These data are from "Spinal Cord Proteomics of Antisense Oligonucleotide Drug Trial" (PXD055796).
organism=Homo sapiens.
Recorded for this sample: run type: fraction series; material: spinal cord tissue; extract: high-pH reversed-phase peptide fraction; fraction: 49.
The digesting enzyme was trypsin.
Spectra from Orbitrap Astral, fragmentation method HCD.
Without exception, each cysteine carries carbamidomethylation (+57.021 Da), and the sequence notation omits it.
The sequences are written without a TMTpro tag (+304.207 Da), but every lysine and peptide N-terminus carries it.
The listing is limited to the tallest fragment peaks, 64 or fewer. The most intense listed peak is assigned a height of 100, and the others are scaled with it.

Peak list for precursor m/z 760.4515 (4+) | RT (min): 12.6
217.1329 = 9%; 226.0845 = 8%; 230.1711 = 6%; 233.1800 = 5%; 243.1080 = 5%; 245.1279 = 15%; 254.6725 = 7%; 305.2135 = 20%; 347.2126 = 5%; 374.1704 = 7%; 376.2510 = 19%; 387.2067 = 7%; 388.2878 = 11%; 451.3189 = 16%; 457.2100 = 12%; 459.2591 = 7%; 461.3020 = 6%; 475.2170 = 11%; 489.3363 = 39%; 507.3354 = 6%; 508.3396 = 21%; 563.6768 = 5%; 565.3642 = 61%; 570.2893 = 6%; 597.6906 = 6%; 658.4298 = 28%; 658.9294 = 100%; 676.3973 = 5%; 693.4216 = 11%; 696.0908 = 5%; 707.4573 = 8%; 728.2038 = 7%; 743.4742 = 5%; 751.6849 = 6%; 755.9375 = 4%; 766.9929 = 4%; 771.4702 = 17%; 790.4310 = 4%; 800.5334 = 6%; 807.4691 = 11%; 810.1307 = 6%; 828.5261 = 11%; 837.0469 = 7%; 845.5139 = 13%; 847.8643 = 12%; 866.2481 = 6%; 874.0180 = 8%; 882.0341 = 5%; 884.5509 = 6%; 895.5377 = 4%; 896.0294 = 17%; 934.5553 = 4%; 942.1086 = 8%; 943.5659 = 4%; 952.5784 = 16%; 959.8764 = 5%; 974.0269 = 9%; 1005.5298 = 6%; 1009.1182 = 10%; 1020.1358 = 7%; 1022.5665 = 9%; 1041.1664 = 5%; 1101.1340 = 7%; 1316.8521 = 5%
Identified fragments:
658.9294,b7++
565.3642,y3
489.3363,b2
508.3396,y2
305.2135,intact tag
376.2510,b1
896.0294,b11++
771.4702,b5
451.3189,y1
952.5784,b12++
245.1279,internal PF
845.5139,b10++
475.2170,internal PFET
807.4691,y5
693.4216,y4
828.5261,internal PGQLK
1009.1182,b13++
217.1329,internal PF-CO
1022.5665,y7
707.4573,b8++
374.1704,internal PFE
254.6725,y2++
1005.5298,y7-NH3
884.5509,b6
1316.8521,b7
347.2126,y4++
743.4742,a5
243.1080,internal QN
676.3973,y4-NH3
943.5659,b12-H2O++
790.4310,y5-NH3
755.9375,parent-H2O++++
Interpretation: ALPGQLKPFETLLSQNQGGK
Est. probability: 99%
Lower-ranked matches: none
PTMs: only the fixed ones
Molecular formula: C119[13C]21H231N29[15N]6O38
Monoisotopic mass: 3037.7746 Da
Precursor mass error: +0.8 ppm
Explained intensity: 68%
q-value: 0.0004
Protein: Glutathione S-transferase P (GSTP1, P09211)
Residues: 122-141
Protein's organism: Homo sapiens
Neutral mass: 3037.777 Da
Order taken from the database: P3-Q5, F9-E10, S14-Q15